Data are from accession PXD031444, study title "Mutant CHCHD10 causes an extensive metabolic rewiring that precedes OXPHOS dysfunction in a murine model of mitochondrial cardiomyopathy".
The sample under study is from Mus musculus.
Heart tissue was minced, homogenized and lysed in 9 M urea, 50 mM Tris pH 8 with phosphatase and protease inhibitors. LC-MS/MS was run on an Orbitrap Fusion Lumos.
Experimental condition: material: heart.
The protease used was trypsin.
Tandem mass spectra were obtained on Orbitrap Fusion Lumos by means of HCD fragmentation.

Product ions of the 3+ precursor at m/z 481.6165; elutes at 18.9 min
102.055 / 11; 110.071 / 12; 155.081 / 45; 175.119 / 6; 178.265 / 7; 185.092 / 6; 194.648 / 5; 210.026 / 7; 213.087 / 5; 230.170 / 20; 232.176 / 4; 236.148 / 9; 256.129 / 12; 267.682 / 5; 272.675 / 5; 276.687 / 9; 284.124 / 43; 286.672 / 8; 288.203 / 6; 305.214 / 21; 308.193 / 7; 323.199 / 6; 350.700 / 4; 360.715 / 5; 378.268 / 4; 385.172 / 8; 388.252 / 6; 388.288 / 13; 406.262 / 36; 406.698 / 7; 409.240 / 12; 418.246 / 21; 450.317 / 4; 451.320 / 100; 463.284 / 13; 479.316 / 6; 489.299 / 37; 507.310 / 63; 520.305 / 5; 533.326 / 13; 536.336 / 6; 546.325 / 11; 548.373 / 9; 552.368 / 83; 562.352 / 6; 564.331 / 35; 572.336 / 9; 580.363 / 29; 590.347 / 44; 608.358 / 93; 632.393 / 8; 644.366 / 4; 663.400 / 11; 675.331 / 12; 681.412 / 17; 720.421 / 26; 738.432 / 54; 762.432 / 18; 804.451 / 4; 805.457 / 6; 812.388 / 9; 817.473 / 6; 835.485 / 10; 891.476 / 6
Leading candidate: [TMTpro]-TTTPGETK[TMTpro]
Certainty: firm
Calculated monoisotopic mass: 1441.8274 Da | Share of listed intensity explained: 74% | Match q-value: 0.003 | Protein match: Armadillo repeat-containing protein 1 (Armc1, Q9D7A8) | Protein positions: 93-100 | Neutral mass: 1441.828 Da
Assigned peaks:
- 102.055: imm E
- 155.081: PG internal
- 256.129: TPG internal
- 267.682: y2-H2O^2
- 276.687: y2^2
- 284.124: PGE internal
- 305.214: whole tag
- 360.715: y4-H2O^2
- 378.268: a1
- 385.172: TPGE internal
- 406.262: b1
- 409.240: y5-H2O^2
- 418.246: y5^2
- 451.320: y1
- 479.316: a2
- 489.299: b2-H2O
- 507.310: b2
- 552.368: y2
- 580.363: a3
- 590.347: b3-H2O
- 608.358: b3
- 663.400: y3-H2O
- 681.412: y3
- 720.421: y4-H2O
- 738.432: y4
- 762.432: b5
- 817.473: y5-H2O
- 835.485: y5
- 891.476: b6